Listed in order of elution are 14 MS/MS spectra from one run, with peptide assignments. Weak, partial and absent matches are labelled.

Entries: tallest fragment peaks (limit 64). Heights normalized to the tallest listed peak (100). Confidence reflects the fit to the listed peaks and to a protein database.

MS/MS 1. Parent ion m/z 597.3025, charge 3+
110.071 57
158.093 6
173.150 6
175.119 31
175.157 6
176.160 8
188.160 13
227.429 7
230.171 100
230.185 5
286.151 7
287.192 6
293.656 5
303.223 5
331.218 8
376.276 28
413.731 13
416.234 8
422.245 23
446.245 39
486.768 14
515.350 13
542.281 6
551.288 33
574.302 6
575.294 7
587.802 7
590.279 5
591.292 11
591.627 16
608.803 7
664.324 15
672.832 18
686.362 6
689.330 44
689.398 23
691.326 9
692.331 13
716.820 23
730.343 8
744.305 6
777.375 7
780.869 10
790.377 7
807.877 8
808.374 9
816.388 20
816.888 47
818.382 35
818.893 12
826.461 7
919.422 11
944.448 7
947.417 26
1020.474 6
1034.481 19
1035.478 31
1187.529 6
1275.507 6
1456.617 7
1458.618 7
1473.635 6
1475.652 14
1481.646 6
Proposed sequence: [+229.1629]-TDQDEEHC[+71.0371]RK[+229.1629]
Posterior probability: 0.90
Taxon: Homo sapiens
Peak annotations: 110.071 imm(H), 230.171 whole tag, 303.223 a1, 331.218 b1, 376.276 y1, 413.731 y4-17^2+, 422.245 y4^2+, 446.245 b2, 486.768 y5^2+, 515.350 y2-17, 542.281 y6-18^2+, 551.288 y6^2+, 574.302 b3, 591.627 precursor-17^3+, 608.803 y7^2+, 664.324 y8-17^2+, 672.832 y8^2+, 689.330 b4, 689.398 y3-17, 730.343 y9^2+, 790.377 a5, 818.382 b5, 826.461 y4-17, 919.422 a6, 947.417 b6

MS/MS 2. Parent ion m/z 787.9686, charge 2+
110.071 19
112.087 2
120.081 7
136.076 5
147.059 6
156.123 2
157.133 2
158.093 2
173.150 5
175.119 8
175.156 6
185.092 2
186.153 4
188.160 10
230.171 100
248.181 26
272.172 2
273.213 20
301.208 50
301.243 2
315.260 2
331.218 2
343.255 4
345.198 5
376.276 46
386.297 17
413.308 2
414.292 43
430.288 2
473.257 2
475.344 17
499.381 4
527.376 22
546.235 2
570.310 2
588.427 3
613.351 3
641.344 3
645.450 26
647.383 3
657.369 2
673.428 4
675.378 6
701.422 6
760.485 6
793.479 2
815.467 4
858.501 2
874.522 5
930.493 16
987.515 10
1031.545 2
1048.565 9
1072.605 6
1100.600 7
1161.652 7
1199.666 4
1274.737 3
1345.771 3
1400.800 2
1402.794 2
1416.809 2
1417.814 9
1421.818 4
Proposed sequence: [+229.1629]-AILC[+71.0371]NDGLVK[+229.1629]
Posterior probability: 0.90
Taxon: Homo sapiens
Peak annotations: 230.171 whole tag, 273.213 a1, 301.208 b1, 376.276 y1, 386.297 a2, 414.292 b2, 475.344 y2, 499.381 a3, 527.376 b3, 588.427 y3, 645.450 y4, 673.428 a4, 701.422 b4, 815.467 b5, 874.522 y6, 930.493 b6, 987.515 b7, 1031.545 y7-17, 1048.565 y7, 1072.605 a8, 1100.600 b8, 1161.652 y8, 1199.666 b9, 1274.737 y9

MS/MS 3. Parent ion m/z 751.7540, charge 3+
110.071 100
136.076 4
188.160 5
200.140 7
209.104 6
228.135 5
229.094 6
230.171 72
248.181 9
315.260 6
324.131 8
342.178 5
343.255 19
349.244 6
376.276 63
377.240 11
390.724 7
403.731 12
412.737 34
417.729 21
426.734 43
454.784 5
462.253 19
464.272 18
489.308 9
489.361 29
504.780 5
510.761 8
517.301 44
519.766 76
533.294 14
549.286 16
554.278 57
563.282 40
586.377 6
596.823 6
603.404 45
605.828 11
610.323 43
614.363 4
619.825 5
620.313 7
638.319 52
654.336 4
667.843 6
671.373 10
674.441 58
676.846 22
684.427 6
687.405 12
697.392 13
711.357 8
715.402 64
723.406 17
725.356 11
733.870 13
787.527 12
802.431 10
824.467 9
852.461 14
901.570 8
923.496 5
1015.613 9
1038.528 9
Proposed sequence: [+229.1629]-LC[+71.0371]PTHADSLNNLANIK[+229.1629]
Posterior probability: 0.90
Taxon: Homo sapiens
Peak annotations: 110.071 imm(H), 200.140 int(LN-28), 209.104 int(HA), 228.135 int(LN), 229.094 int(NN), 230.171 whole tag, 315.260 a1, 324.131 int(HAD), 342.178 int(LNN), 343.255 b1, 376.276 y1, 417.729 b5-18^2+, 426.734 b5^2+, 462.253 b6^2+, 489.308 a2, 489.361 y2, 510.761 b7-18^2+, 517.301 b2, 519.766 b7^2+, 554.278 b8-18^2+, 563.282 b8^2+, 586.377 y3-17, 603.404 y3, 619.825 b9^2+, 667.843 b10-18^2+, 674.441 y4, 676.846 b10^2+, 687.405 a4, 697.392 b4-18, 715.402 b4, 725.356 b11-17^2+, 733.870 b11^2+, 787.527 y5, 824.467 a5, 852.461 b5, 901.570 y6, 923.496 b6, 1015.613 y7, 1038.528 b7

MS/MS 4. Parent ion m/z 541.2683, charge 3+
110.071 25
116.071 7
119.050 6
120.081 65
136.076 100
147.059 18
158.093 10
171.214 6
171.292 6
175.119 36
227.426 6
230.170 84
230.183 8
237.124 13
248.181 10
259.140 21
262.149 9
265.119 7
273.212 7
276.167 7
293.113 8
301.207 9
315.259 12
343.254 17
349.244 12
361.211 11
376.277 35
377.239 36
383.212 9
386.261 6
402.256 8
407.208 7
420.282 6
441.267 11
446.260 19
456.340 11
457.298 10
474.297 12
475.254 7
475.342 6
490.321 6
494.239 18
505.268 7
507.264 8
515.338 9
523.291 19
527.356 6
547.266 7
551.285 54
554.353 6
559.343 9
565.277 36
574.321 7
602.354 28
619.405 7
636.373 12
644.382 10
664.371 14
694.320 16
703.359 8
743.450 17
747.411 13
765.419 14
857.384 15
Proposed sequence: [+229.1629]-FC[+71.0371]LTYEASMTR
Posterior probability: 0.90
Peak annotations: 120.081 imm(F), 136.076 imm(Y), 158.093 y1-17, 175.119 y1, 230.170 whole tag, 237.124 int(TY-28), 259.140 y2-17, 265.119 int(TY), 276.167 y2, 293.113 int(YE), 349.244 a1, 377.239 b1, 407.208 y3, 494.239 y4, 523.291 a2, 547.266 y5-18, 551.285 b2, 565.277 y5, 636.373 a3, 664.371 b3, 694.320 y6, 747.411 b4-18, 765.419 b4, 857.384 y7

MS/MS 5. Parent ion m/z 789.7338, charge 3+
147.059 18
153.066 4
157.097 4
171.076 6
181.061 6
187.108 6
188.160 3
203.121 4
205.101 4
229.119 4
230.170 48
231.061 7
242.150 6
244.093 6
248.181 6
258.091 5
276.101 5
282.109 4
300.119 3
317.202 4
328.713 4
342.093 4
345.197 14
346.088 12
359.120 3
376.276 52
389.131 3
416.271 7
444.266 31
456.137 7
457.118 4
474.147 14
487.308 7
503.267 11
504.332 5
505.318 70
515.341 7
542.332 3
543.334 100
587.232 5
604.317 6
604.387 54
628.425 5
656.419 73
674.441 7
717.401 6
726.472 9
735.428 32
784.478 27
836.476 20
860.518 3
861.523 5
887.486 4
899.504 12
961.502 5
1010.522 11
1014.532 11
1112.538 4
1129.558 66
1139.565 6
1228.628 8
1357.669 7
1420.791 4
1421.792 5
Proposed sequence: [+229.1629]-DVVIQDDDVEC[+71.0371]TMVEK[+229.1629]
Posterior probability: 0.90
Peak annotations: 229.119 int(VE), 230.170 whole tag, 231.061 int(DD), 242.150 int(IQ), 244.093 int(QD), 258.091 int(C[+71.0371]T-18), 276.101 int(C[+71.0371]T), 317.202 a1, 345.197 b1, 346.088 int(DDD), 359.120 int(QDD), 376.276 y1, 416.271 a2, 444.266 b2, 474.147 int(QDDD), 487.308 y2-18, 505.318 y2, 515.341 a3, 543.334 b3, 604.387 y3, 628.425 a4, 656.419 b4, 735.428 y4, 784.478 b5, 836.476 y5, 899.504 b6, 1010.522 y6, 1014.532 b7, 1112.538 b8-17, 1129.558 b8, 1139.565 y7, 1228.628 b9, 1357.669 b10
Looks chimeric with: [+229.1629]-SADTLWGIQK[+229.1629] (2+, m/z 788.96): 503.267 b3, 504.332 y2, 604.317 b4, 674.441 y4, 717.401 b5, 860.518 y5

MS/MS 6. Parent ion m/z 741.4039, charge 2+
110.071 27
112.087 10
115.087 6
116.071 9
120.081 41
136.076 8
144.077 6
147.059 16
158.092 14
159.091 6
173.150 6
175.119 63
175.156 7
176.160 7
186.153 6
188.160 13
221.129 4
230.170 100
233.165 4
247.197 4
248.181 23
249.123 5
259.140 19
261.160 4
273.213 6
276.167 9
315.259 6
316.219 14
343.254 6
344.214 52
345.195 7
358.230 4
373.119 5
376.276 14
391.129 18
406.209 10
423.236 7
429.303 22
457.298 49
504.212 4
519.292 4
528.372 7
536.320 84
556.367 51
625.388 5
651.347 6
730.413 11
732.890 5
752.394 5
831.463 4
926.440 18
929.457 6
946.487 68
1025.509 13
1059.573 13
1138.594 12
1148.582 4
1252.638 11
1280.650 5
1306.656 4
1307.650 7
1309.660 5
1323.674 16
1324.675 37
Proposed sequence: [+229.1629]-NLVC[+71.0371]TDLFTR
Posterior probability: 0.90
Taxon: Homo sapiens
Peak annotations: 112.087 imm(R-17), 120.081 imm(F), 158.092 y1-17, 175.119 y1, 221.129 int(FT-28), 230.170 whole tag, 233.165 int(LF-28), 249.123 int(FT), 259.140 y2-17, 261.160 int(LF), 276.167 y2, 316.219 a1, 344.214 b1, 373.119 int(C[+71.0371]TD-18), 391.129 int(C[+71.0371]TD), 406.209 y3-17, 423.236 y3, 429.303 a2, 457.298 b2, 504.212 int(C[+71.0371]TDL), 519.292 y4-17, 528.372 a3, 536.320 y4, 556.367 b3, 651.347 y5, 730.413 b4, 732.890 precursor-17^2+, 752.394 y6, 831.463 b5, 926.440 y7, 929.457 b6-17, 946.487 b6, 1025.509 y8, 1059.573 b7, 1138.594 y9

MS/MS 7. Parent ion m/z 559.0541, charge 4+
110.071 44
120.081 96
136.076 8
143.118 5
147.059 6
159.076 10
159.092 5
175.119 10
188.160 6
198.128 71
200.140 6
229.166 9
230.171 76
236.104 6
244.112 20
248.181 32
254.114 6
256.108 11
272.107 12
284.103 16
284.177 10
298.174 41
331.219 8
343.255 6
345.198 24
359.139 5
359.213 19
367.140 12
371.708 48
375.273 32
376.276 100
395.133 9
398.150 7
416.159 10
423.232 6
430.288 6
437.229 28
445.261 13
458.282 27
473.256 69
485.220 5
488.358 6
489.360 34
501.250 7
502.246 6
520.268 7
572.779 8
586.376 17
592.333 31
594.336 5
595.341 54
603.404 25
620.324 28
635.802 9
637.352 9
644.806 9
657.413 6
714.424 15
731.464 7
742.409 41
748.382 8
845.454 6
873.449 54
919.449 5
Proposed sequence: [+229.1629]-DIHFMPC[+71.0371]SGLTGANLK[+229.1629]
Posterior probability: 0.55
Also possible: [+229.1629]-DIHFMPC[+71.0371]SGLTGANIK[+229.1629] [0.35]
Peak annotations (top candidate): 110.071 imm(H), 120.081 imm(F), 159.076 int(TG), 230.171 whole tag, 244.112 int(PC[+71.0371]-28), 272.107 int(PC[+71.0371]), 298.174 b3^2+, 345.198 b1, 359.139 int(PC[+71.0371]S), 371.708 b4^2+, 376.276 y1, 416.159 int(PC[+71.0371]SG), 430.288 a2, 437.229 b5^2+, 458.282 b2, 489.360 y2, 572.779 b7^2+, 586.376 y3-17, 595.341 b3, 603.404 y3, 635.802 b9-18^2+, 644.806 b9^2+, 657.413 y4-17, 731.464 y5, 742.409 b4, 845.454 a5, 873.449 b5

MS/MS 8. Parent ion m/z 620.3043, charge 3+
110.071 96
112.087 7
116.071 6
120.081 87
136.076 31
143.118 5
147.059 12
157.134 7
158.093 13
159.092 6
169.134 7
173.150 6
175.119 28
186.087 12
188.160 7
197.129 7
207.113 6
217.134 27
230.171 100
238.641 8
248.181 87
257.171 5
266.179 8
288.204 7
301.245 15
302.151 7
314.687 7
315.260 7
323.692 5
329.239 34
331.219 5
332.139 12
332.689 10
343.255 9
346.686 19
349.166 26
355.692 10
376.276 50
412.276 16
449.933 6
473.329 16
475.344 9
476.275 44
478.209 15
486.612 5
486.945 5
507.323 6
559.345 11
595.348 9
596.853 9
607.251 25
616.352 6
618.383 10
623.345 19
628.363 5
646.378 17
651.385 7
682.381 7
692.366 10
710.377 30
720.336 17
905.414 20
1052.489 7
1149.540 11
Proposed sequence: [+229.1629]-VM[+15.9949]FSPFGQIEEC[+71.0371]R
Posterior probability: 0.90
Taxon: Homo sapiens
Peak annotations: 112.087 imm(R-17), 120.081 imm(F), 158.093 y1-17, 175.119 y1, 230.171 whole tag, 301.245 a1, 302.151 int(PFG), 329.239 b1, 332.139 y2-17, 349.166 y2, 412.276 b2-64, 476.275 b2, 478.209 y3, 559.345 b3-64, 595.348 a3, 607.251 y4, 623.345 b3, 646.378 b4-64, 682.381 a4, 692.366 b4-18, 710.377 b4, 720.336 y5, 905.414 y7, 1052.489 y8, 1149.540 y9

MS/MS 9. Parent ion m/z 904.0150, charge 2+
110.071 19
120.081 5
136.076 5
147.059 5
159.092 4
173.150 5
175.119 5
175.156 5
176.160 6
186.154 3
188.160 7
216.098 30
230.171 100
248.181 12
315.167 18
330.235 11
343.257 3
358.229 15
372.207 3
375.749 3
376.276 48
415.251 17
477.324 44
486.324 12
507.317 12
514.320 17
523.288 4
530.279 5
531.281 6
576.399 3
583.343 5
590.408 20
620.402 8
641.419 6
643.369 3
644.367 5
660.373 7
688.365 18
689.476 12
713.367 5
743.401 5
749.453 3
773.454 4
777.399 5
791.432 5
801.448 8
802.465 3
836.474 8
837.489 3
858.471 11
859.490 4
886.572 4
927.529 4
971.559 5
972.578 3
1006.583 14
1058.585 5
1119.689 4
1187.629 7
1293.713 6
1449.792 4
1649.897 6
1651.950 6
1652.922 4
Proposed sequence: [+229.1629]-QGVC[+71.0371]IGLSEIMK[+229.1629]
Posterior probability: 0.90
Taxon: Homo sapiens
Peak annotations: 230.171 whole tag, 330.235 a1, 358.229 b1, 376.276 y1, 415.251 b2, 486.324 a3, 507.317 y2, 514.320 b3, 620.402 y3, 660.373 a4, 688.365 b4, 773.454 a5, 801.448 b5, 836.474 y5, 858.471 b6, 971.559 b7, 1006.583 y7, 1058.585 b8, 1187.629 b9, 1293.713 y9, 1449.792 y11

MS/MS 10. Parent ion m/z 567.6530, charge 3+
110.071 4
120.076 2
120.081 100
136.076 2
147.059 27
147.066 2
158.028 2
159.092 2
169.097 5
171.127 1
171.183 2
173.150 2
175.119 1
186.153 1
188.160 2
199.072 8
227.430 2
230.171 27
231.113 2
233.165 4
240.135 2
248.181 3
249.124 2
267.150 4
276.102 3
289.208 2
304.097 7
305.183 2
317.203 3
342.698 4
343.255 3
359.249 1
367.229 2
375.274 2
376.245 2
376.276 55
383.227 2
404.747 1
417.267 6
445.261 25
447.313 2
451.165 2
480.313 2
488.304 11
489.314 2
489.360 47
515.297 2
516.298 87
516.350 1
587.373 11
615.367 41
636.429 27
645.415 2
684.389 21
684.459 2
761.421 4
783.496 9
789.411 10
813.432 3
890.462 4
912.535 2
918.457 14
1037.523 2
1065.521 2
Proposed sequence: [+229.1629]-SGAAVC[+71.0371]EFFLK[+229.1629]
Posterior probability: 0.90
Taxon: Homo sapiens
Peak annotations: 120.081 imm(F), 230.171 whole tag, 276.102 int(C[+71.0371]E-28), 289.208 a1, 304.097 int(C[+71.0371]E), 317.203 b1, 359.249 y1-17, 376.276 y1, 417.267 a3, 445.261 b3, 451.165 int(C[+71.0371]EF), 488.304 a4, 489.360 y2, 516.298 b4, 587.373 a5, 615.367 b5, 636.429 y3, 761.421 a6, 783.496 y4, 789.411 b6, 890.462 a7, 912.535 y5, 918.457 b7, 1037.523 a8, 1065.521 b8

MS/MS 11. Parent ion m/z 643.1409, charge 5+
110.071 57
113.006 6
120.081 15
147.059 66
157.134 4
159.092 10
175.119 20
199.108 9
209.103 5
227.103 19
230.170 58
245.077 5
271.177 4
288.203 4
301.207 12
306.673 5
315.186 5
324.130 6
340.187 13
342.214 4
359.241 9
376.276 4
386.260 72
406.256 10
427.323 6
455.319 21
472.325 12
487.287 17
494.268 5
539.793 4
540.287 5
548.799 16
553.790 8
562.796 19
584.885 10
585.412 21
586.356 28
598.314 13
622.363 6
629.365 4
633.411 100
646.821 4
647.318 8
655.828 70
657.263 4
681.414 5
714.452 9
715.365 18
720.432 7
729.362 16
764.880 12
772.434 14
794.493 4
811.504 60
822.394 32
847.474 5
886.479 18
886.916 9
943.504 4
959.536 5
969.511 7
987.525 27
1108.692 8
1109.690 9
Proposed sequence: [+229.1629]-AWVWNTHADFADEC[+71.0371]PK[+229.1629]PELLAIR
Posterior probability: 0.90
Taxon: Homo sapiens
Peak annotations: 110.071 imm(H), 120.081 imm(F), 159.092 imm(W), 175.119 y1, 199.108 int(PE-28), 209.103 int(HA), 227.103 int(PE), 230.170 whole tag, 245.077 int(DE), 271.177 y2-17, 288.203 y2, 301.207 b1, 324.130 int(HAD), 340.187 int(PEL), 342.214 y3-17, 359.241 y3, 406.256 y7^2+, 427.323 int(PK[+229.1629]-28), 455.319 int(PK[+229.1629]), 472.325 y4, 487.287 b2, 553.790 b7-18^2+, 562.796 b7^2+, 584.885 y8^2+, 585.412 y5, 586.356 b3, 598.314 b8^2+, 629.365 int(C[+71.0371]PK[+229.1629]), 633.411 y9^2+, 646.821 b9-18^2+, 647.318 b9-17^2+, 655.828 b9^2+, 681.414 int(PK[+229.1629]PE), 714.452 y6, 720.432 y10^2+, 729.362 b10^2+, 764.880 b11^2+, 772.434 b4, 794.493 int(PK[+229.1629]PEL), 811.504 y7, 822.394 b12^2+, 886.479 b5, 886.916 b13^2+, 959.536 a6, 969.511 b6-18, 987.525 b6

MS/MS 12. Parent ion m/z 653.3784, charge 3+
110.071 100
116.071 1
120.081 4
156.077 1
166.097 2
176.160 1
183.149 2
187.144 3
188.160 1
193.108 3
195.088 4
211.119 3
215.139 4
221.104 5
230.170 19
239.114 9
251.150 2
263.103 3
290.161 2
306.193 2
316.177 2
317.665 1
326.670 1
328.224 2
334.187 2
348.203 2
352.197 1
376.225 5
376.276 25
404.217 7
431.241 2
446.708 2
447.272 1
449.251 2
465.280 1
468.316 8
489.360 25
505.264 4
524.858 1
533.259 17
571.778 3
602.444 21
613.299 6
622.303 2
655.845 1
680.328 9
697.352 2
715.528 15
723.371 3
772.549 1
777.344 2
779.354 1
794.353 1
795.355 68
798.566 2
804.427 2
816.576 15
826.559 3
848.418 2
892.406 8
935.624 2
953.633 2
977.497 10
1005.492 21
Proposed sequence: [+229.1629]-C[+71.0371]EFDPLHTLLLK[+229.1629]
Posterior probability: 0.90
Taxon: Homo sapiens
Peak annotations: 110.071 imm(H), 120.081 imm(F), 187.144 int(TL-28), 211.119 int(HT-28), 215.139 int(TL), 221.104 int(HT-18), 230.170 whole tag, 239.114 int(HT), 251.150 int(LH), 263.103 int(FD), 328.224 int(TLL), 334.187 int(LHT-18), 348.203 int(PLH), 352.197 int(LHT), 376.225 a1, 376.276 y1, 404.217 b1, 449.251 int(PLHT), 465.280 int(LHTL), 468.316 y6-18^2+, 489.360 y2, 505.264 a2, 524.858 y7-18^2+, 533.259 b2, 571.778 b7^2+, 602.444 y3, 613.299 b8-18^2+, 622.303 b8^2+, 680.328 b3, 715.528 y4, 777.344 b4-18, 795.355 b4, 798.566 y5-18, 816.576 y5, 892.406 b5, 935.624 y6-18, 953.633 y6, 977.497 a6, 1005.492 b6

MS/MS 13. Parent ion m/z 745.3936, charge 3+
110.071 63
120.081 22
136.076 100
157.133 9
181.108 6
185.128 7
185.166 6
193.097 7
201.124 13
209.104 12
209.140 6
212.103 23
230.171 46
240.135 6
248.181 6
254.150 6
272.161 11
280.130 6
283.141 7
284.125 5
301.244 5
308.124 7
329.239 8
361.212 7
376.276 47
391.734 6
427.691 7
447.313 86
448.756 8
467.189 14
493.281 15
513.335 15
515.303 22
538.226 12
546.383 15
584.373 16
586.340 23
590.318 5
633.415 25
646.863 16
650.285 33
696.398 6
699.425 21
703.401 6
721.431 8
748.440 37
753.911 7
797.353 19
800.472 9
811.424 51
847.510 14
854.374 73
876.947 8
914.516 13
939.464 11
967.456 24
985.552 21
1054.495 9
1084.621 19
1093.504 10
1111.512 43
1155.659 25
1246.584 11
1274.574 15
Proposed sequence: [+229.1629]-MC[+71.0371]DFGISGYLVDSVAK[+229.1629]
Posterior probability: 0.90
Peak annotations: 120.081 imm(F), 136.076 imm(Y), 201.124 int(IS), 230.171 whole tag, 308.124 int(SGY), 361.212 b1, 376.276 y1, 447.313 y2, 546.383 y3, 633.415 y4, 650.285 b3, 748.440 y5, 797.353 b4, 847.510 y6, 854.374 b5, 939.464 a6, 967.456 b6, 1054.495 b7, 1093.504 b8-18, 1111.512 b8, 1246.584 a9, 1274.574 b9

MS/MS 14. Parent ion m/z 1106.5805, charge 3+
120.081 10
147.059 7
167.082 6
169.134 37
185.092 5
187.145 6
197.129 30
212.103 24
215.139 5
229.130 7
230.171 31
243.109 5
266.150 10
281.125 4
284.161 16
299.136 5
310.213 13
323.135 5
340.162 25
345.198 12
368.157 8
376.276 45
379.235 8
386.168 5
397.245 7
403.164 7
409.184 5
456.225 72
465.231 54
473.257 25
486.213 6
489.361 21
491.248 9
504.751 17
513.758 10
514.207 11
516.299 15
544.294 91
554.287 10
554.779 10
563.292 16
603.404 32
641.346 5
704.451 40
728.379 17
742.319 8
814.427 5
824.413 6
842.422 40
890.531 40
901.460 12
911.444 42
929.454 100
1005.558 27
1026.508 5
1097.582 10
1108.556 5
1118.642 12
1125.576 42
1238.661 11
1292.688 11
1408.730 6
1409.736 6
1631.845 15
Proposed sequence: [+229.1629]-DQAPSNSPVLSTLFPNQC[+71.0371]LDWTNLK[+229.1629]
Posterior probability: 0.90
Taxon: Homo sapiens
Peak annotations: 120.081 imm(F), 167.082 int(PS-18), 169.134 int(PV-28), 185.092 int(PS), 187.145 int(TL-28), 197.129 int(PV), 212.103 int(PN), 215.139 int(TL), 230.171 whole tag, 243.109 int(NQ), 266.150 int(SPV-18), 281.125 int(PSN-18), 284.161 int(SPV), 299.136 int(PSN), 310.213 int(PVL), 340.162 int(PNQ), 345.198 b1, 376.276 y1, 386.168 int(PSNS), 397.245 int(SPVL), 403.164 int(C[+71.0371]LD), 456.225 b2-17, 473.257 b2, 489.361 y2, 514.207 int(PNQC[+71.0371]), 516.299 a3, 544.294 b3, 603.404 y3, 641.346 b4, 704.451 y4, 728.379 b5, 742.319 int(PNQC[+71.0371]LD), 814.427 a6, 824.413 b6-18, 842.422 b6, 890.531 y5, 901.460 a7, 911.444 b7-18, 929.454 b7, 1005.558 y6, 1026.508 b8, 1097.582 a9, 1108.556 b9-17, 1118.642 y7, 1125.576 b9, 1238.661 b10, 1292.688 y8, 1408.730 b12-18, 1409.736 b12-18 13C, 1631.845 y11

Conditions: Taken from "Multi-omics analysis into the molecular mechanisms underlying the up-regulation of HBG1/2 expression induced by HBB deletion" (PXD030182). Biological source: Homo sapiens. The study asks how homozygous knockout of HBB in the human erythroid progenitor cell line HUDEP2 leads to up-regulation of HBG1/2 (fetal globin). Wild-type and HBB-knockout cells (three biological replicates each) were compared by ATAC-seq, RNA-seq, TMT-labelled proteomics and TiO2-enriched phosphoproteomics. Sample conditions: strain: HUDEP2; material: cells; mixed conditions: wild type and HBB knockout. The protein sample was treated with trypsin for digestion. How were the spectra acquired? On LTQ Orbitrap, using HCD.